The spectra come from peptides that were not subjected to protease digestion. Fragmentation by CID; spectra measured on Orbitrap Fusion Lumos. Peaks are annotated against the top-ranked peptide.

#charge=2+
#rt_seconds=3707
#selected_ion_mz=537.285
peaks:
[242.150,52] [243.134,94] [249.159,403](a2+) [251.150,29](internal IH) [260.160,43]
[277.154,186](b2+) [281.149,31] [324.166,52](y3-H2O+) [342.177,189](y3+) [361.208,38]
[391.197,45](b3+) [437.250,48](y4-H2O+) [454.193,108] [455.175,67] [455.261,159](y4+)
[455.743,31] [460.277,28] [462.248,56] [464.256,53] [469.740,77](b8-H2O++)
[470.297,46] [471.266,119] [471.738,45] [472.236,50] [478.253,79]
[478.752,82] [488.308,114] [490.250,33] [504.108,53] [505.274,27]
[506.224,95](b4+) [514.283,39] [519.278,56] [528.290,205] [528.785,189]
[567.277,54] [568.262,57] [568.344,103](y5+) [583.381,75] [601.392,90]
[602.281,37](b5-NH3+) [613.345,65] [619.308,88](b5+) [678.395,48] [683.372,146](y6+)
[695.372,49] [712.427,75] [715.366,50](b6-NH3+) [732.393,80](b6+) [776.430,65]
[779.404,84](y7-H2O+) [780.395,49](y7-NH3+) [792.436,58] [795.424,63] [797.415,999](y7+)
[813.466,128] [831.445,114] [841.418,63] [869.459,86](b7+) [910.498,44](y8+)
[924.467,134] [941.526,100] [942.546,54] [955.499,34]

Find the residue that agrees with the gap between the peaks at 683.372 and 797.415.
The peaks are 114.043 apart, matching asparagine (N) with residue mass 114.043.

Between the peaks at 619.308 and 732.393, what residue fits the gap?
Gap of 113.085 observed, consistent with residue mass 113.084 for leucine or isoleucine (L/I).

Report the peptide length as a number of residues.
9 residues in total.

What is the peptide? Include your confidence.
{"YLNDLIHSV": 0.99}

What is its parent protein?
A-kinase anchor protein 10, mitochondrial (AKAP10, O43572), residues 504 to 512.

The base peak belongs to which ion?
m/z: 797.415 | Ion: y7+ | Description: the last 7 residues (NDLIHSV), charge 1+

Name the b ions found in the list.
b2, b3, b4, b5, b6 and b7.

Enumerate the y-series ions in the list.
y3, y4, y5, y6, y7 and y8.